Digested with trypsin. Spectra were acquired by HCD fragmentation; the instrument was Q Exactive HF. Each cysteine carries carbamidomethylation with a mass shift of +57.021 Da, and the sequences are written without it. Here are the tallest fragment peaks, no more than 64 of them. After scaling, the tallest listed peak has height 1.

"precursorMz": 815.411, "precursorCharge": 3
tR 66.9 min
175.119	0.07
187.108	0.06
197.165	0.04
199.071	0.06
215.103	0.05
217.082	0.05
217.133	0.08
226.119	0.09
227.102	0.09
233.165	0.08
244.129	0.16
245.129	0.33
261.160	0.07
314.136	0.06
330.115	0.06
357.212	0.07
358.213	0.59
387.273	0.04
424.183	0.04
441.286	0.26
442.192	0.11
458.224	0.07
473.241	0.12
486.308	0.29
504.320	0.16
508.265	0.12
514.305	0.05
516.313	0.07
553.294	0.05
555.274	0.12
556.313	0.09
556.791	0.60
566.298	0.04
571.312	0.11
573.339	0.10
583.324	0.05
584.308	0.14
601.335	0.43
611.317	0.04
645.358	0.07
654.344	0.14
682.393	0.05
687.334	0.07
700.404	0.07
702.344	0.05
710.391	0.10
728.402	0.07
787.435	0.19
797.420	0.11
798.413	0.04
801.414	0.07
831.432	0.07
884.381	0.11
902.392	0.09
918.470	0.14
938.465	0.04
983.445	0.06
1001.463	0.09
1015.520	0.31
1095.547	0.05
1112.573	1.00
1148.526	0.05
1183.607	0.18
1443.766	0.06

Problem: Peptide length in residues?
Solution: Peptide length = 21 residues.

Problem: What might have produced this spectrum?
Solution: {"ESMPESQLVFLAPPSWEELVR": "99%"}

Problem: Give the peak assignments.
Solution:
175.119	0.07 [y1+]
187.108	0.06 [unknown]
197.165	0.04 [unknown]
199.071	0.06 [b2-H2O+]
215.103	0.05 [unknown]
217.082	0.05 [b2+]
217.133	0.08 [unknown]
226.119	0.09 [unknown]
227.102	0.09 [int. PE]
233.165	0.08 [int. FL-CO]
244.129	0.16 [unknown]
245.129	0.33 [unknown]
261.160	0.07 [int. FL]
314.136	0.06 [int. PES]
330.115	0.06 [b3-H2O+]
357.212	0.07 [unknown]
358.213	0.59 [unknown]
387.273	0.04 [y3+]
424.183	0.04 [unknown]
441.286	0.26 [unknown]
442.192	0.11 [int. PESQ]
458.224	0.07 [int. ESQL]
473.241	0.12 [unknown]
486.308	0.29 [unknown]
504.320	0.16 [unknown]
508.265	0.12 [y8++]
514.305	0.05 [unknown]
516.313	0.07 [y4+]
553.294	0.05 [unknown]
555.274	0.12 [int. PESQL]
556.313	0.09 [unknown]
556.791	0.60 [y9++]
566.298	0.04 [unknown]
571.312	0.11 [unknown]
573.339	0.10 [unknown]
583.324	0.05 [unknown]
584.308	0.14 [unknown]
601.335	0.43 [unknown]
611.317	0.04 [unknown]
645.358	0.07 [y5+]
654.344	0.14 [int. PESQLV]
682.393	0.05 [unknown]
687.334	0.07 [unknown]
700.404	0.07 [unknown]
702.344	0.05 [unknown]
710.391	0.10 [unknown]
728.402	0.07 [unknown]
787.435	0.19 [unknown]
797.420	0.11 [unknown]
798.413	0.04 [unknown]
801.414	0.07 [unknown]
831.432	0.07 [y6+]
884.381	0.11 [b8-H2O+]
902.392	0.09 [b8+]
918.470	0.14 [y7+]
938.465	0.04 [unknown]
983.445	0.06 [b9-H2O+]
1001.463	0.09 [b9+]
1015.520	0.31 [y8+]
1095.547	0.05 [y9-NH3+]
1112.573	1.00 [y9+]
1148.526	0.05 [b10+]
1183.607	0.18 [y10+]
1443.766	0.06 [y12+]

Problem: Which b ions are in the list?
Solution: b2, b8, b9 and b10.